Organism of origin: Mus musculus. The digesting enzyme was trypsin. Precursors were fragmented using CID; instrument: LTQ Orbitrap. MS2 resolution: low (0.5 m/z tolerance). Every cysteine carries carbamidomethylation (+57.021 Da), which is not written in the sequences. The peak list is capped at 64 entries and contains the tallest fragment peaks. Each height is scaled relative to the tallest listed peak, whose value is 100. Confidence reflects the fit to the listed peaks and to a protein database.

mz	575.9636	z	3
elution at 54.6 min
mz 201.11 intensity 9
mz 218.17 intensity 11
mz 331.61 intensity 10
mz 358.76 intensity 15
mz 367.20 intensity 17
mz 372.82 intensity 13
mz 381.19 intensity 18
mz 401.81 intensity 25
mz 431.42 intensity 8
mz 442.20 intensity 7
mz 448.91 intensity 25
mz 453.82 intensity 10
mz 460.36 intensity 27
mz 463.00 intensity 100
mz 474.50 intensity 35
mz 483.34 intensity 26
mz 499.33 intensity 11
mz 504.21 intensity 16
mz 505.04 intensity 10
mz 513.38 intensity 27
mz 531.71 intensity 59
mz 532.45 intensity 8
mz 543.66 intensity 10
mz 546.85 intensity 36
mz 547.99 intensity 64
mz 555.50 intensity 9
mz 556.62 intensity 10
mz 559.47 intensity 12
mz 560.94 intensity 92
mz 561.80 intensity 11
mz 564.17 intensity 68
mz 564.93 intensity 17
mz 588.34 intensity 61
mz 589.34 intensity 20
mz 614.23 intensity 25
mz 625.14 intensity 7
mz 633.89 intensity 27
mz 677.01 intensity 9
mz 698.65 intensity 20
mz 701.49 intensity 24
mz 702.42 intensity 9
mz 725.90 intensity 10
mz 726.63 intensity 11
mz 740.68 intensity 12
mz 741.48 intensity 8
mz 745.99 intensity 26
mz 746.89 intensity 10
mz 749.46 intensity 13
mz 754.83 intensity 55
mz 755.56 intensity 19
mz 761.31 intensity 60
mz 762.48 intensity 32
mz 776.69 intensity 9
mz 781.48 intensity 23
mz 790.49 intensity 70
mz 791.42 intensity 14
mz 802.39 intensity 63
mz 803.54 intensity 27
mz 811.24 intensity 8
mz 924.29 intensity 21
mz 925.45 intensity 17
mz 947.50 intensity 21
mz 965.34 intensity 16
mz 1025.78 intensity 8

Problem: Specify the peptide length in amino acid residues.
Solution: Length: 14 residues.

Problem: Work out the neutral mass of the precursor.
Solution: A neutral mass of 1724.869 Da follows from (m/z − 1.00728) × 3.

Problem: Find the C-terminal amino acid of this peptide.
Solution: The residue is lysine (K).

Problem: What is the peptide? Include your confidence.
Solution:
- DLRNDFYTIQELAK - secure

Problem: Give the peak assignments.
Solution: 218.17 [y2], 460.36 [y4], 588.34 [y5], 701.49 [y6], 802.39 [y7], 401.81 [y7 2+], 965.34 [y8], 483.34 [y8 2+], 556.62 [y9 2+], 749.46 [y12 2+], 499.33 [b4], 761.31 [b6], 381.19 [b6 2+], 924.29 [b7], 463.00 [b7 2+], 513.38 [b8 2+], 633.89 [b10 2+], 754.83 [b12 2+], 790.49 [b13 2+], 442.20 [y4-H2O], 947.50 [y8-H2O], 367.20 [b3-H2O], 453.82 [b7-H2O 2+], 504.21 [b8-H2O 2+], 560.94 [b9-H2O 2+], 745.99 [b12-H2O 2+], 781.48 [b13-H2O 2+], 201.11 [a2 or y2-NH3], 614.23 [b5 or y10 2+], 589.34 [y5 isotope], 702.42 [y6 isotope], 762.48 [b6 isotope], 803.54 [y7 isotope]